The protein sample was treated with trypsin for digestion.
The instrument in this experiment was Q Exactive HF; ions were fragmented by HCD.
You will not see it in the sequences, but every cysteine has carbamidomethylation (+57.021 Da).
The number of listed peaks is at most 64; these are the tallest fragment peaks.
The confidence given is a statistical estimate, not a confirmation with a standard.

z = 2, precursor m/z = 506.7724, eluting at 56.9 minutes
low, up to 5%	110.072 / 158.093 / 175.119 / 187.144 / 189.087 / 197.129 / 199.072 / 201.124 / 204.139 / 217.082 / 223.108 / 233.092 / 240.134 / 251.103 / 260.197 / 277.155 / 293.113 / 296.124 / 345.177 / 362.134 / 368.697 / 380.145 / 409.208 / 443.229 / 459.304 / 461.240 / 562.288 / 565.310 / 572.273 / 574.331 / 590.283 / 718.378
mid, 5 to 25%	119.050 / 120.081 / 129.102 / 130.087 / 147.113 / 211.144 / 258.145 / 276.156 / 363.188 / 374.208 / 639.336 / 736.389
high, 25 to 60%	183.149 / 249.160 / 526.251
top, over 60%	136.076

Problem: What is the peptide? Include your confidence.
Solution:
- YLPIYSEK (confidence 0.99)

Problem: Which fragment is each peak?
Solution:
  147.113 y(1)
  276.156 y(2)
  363.188 y(3)
  526.251 y(4)
  639.336 y(5)
  736.389 y(6)
  368.697 y(6)++
  277.155 b(2)
  374.208 b(3)
  129.102 y(1)-H2O
  130.087 y(1)-NH3
  258.145 y(2)-H2O
  345.177 y(3)-H2O
  718.378 y(6)-H2O
  249.160 a(2)
  183.149 int(LP-CO)
  189.087 int(SE-CO)
  199.072 int(SE-H2O)
  211.144 int(LP)
  217.082 int(SE)
  223.108 int(YS-CO)
  233.092 int(YS-H2O)
  251.103 int(YS)
  362.134 int(YSE-H2O)
  380.145 int(YSE)
  461.240 int(PIYS)
  590.283 int(PIYSE)
  136.076 imm(Y)